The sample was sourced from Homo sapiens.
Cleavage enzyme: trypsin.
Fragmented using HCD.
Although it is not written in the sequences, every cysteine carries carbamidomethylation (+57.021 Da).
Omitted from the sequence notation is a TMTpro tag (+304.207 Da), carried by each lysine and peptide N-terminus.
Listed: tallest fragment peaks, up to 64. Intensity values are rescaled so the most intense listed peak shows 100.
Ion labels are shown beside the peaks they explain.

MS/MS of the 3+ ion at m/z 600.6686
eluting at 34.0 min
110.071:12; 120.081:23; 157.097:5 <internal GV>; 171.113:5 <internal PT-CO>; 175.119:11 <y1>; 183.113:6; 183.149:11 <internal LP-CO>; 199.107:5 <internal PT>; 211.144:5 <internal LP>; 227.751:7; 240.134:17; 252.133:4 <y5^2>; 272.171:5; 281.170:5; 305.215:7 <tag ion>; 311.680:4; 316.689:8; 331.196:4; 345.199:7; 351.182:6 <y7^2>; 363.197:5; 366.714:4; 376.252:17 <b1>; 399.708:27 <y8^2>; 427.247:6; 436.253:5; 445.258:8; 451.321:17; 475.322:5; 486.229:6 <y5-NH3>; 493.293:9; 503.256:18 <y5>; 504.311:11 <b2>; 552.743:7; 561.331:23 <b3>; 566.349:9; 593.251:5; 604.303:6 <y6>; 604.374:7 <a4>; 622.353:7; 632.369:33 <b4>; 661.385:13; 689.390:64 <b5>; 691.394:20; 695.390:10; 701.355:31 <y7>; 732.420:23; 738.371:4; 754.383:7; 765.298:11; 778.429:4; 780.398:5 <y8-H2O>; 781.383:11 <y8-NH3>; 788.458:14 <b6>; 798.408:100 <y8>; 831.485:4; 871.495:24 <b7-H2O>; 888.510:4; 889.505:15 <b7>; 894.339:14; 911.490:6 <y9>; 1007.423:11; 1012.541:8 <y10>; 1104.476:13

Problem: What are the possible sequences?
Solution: AQGAGVTLPPTPSGSR
Confidence: 99%

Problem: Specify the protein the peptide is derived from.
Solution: Pyridoxal-dependent decarboxylase domain-containing protein 1 (PDXDC1, Q6P996), residues 681 to 696.

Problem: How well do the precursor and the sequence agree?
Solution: Expected m/z 600.6693; deviation -1.2 ppm.